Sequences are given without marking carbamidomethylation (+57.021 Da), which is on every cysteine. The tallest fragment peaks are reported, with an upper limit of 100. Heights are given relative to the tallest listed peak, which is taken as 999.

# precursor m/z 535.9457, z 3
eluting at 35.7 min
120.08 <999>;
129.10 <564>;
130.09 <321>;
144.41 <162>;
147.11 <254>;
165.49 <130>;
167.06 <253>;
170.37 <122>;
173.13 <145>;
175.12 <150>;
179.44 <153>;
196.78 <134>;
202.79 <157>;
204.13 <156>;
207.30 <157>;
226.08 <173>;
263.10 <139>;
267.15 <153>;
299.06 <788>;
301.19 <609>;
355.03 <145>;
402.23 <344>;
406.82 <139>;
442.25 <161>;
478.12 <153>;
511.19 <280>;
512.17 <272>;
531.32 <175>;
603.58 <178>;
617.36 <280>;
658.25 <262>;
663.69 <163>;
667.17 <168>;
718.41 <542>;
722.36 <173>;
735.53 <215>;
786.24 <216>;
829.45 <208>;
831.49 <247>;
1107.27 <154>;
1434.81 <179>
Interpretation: QNGNDFVITSKTPGK (almost certain)
Modifications: none
Formula: C69H112N20O24
Matched intensity: 52%
Bonds covered: 7 of 14
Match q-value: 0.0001
Stretches of unproven order: Q1-V7, S10-K11
Explained peaks: 120.08 = imm F; 301.19 = y3; 129.10 = y1-H2O; 718.41 = y7; 402.23 = y4; 130.09 = y1-NH3; 511.19 = b5-H2O; 617.36 = y6; 512.17 = b5-NH3; 658.25 = b6-H2O; 147.11 = y1; 831.49 = y8; 226.08 = b2-NH3; 204.13 = y2; 263.10 = int(DF)

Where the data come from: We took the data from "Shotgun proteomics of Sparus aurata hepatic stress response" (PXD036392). Organism of origin: Sparus aurata. Sample conditions: material: liver; trial: overcrowding; time: 54 days. Digest: trypsin. MS used: Q Exactive.